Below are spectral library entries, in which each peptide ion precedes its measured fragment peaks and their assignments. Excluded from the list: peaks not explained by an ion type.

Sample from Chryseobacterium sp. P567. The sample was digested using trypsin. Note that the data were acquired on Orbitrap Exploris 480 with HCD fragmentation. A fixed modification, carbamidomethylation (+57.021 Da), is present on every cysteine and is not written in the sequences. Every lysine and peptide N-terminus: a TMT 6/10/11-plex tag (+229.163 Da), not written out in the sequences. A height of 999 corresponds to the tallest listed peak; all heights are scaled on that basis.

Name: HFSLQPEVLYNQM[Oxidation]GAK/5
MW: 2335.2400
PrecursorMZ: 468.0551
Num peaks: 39
110.071 45 imm(H)
120.081 108 imm(F)
136.076 742 imm(Y)
185.165 86 VL-CO internal
199.108 206 PE-CO internal
213.160 56 VL internal
227.103 467 PE internal
230.170 190 cleaved tag
242.150 46 LQ internal
243.109 87 NQ internal
249.160 100 LY-CO internal
277.155 57 LY internal
278.113 120 YN internal
292.163 120 b3-H2O^2+
301.168 251 b3^2+
326.170 153 PEV internal
348.705 184 b4-H2O^2+
357.711 175 b4^2+
376.276 732 y1
390.218 49 y5^2+
406.172 56 YNQ internal
413.227 98 b5-NH3^2+
421.740 999 b5^2+
447.313 236 y2
470.266 46 b6^2+
504.334 958 y3
514.294 111 b2
534.787 273 b7^2+
583.319 123 b3-H2O
587.372 195 y4-CH4SO
601.330 357 b3
651.370 174 y4
686.418 74 a4
696.402 82 b4-H2O
714.413 481 b4
762.399 46 y5-NH3
814.474 47 a5
829.472 50 y6-CH4SO
842.471 650 b5
Est. probability: 0.99

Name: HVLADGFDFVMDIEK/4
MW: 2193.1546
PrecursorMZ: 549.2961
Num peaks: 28
110.071 199 imm(H)
120.081 999 imm(F)
230.170 194 cleaved tag
247.075 73 MD internal
263.102 44 FD internal
290.195 47 b3^2+
320.125 66 DGF internal
325.713 58 b4^2+
367.229 118 b1
376.276 430 y1
383.227 153 b5^2+
411.737 194 b6^2+
435.151 70 DGFD internal
466.297 187 b2
487.310 54 y2-H2O
505.319 619 y2
533.781 46 b8-H2O^2+
542.785 688 b8^2+
579.381 184 b3
616.318 41 b9^2+
618.402 168 y3
650.419 142 b4
733.436 169 y4
765.445 105 b5
822.465 138 b6
864.469 103 y5
1084.562 266 b8
1231.634 41 b9
Est. probability: 0.99